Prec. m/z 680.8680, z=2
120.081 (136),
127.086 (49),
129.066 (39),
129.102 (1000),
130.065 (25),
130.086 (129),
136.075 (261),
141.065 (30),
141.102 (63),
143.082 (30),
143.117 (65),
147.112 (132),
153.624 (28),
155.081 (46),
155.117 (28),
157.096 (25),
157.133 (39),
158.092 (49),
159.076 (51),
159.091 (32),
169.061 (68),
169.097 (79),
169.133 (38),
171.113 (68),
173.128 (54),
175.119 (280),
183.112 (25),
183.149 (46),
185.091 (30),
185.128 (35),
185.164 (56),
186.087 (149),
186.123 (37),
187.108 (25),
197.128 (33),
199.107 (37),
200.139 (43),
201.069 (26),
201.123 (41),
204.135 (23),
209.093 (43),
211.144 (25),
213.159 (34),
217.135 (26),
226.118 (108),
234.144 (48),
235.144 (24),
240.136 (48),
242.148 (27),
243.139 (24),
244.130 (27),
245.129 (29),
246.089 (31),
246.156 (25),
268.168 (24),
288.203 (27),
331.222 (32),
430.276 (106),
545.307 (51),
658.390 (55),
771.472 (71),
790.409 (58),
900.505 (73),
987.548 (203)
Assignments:
| m/z | ion |
|---|---|
| 175.12 | y1 +R |
| 246.16 | y2 +A |
| 430.28 | y4 +AI |
| 545.31 | y5 +D |
| 658.39 | y6 +I |
| 771.47 | y7 +L |
| 900.51 | y8 +E |
| 987.55 | y9 +S |
| 246.09 | b2 +MN |
| 158.09 | y1-17 |
Candidates:
1) MNKSELIDAIAR (very strong, 99%)
Modified residues: none
Molecular formula: C57H101N17O19S
Calculated mass: 1359.7180 Da
Error: +2.5 ppm
Share of listed intensity explained: 20%
Cleavages seen: 9 of 11
Stretches of unproven order: M1-N2, A9-I10

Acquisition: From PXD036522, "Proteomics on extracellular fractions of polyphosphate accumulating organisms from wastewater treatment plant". Experimental condition: organism: polyphosphate accumulating organism enrichment (Ca. Accumulibacter, Dechloromonas); material: extracellular polymeric substances of enrichment biomass; treatment: 13C-acetate labelling; medium: mineral medium with acetate and yeast extract; setting: anaerobic-aerobic sequencing batch reactor, end of aerobic phase; extract: alkaline EPS extraction (0.1 M NaOH, 80 °C). The protease here was trypsin. Run on Q Exactive, fragmented with HCD.